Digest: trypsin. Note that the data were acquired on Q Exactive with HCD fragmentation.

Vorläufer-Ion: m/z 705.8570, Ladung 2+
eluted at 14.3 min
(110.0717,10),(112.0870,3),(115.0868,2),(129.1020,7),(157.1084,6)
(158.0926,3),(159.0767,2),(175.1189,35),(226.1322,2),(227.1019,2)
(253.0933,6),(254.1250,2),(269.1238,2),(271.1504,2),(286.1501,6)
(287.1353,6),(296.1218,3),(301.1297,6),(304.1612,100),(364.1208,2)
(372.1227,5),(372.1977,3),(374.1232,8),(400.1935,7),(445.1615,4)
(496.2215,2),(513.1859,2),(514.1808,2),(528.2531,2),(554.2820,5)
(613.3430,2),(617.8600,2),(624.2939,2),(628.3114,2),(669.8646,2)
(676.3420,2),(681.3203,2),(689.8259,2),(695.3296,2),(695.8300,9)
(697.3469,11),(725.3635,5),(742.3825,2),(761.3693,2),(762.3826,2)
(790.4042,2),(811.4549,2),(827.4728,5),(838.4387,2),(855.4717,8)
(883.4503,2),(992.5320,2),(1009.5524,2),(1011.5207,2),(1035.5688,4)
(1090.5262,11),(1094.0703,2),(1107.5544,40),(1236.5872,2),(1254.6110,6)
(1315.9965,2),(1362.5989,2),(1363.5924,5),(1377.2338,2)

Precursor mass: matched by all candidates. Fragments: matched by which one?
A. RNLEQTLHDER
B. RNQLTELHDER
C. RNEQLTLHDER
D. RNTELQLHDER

Best fit: C
In terms of matched b and y ions, the counts are 10 for A, 11 for B, 14 for C and 11 for D.

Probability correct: 0.99
Fragment matches:
110.0717 → Imm-H
112.0870 → Imm-R-NH3
157.1084 → y1-H2O
158.0926 → y1-NH3
175.1189 → y1
253.0933 → int HD
254.1250 → b2-NH3
271.1504 → b2
286.1501 → y2-H2O
287.1353 → y2-NH3
304.1612 → y2
372.1977 → a3
400.1935 → b3
528.2531 → b4
554.2820 → b9(2+)
697.3469 → prec-NH3(2+)
725.3635 → b6-NH3
742.3825 → b6
827.4728 → a7
838.4387 → b7-NH3
855.4717 → b7
883.4503 → y7
992.5320 → b8
1011.5207 → y8
1090.5262 → b9-NH3
1107.5544 → b9
1236.5872 → b10
1254.6110 → y10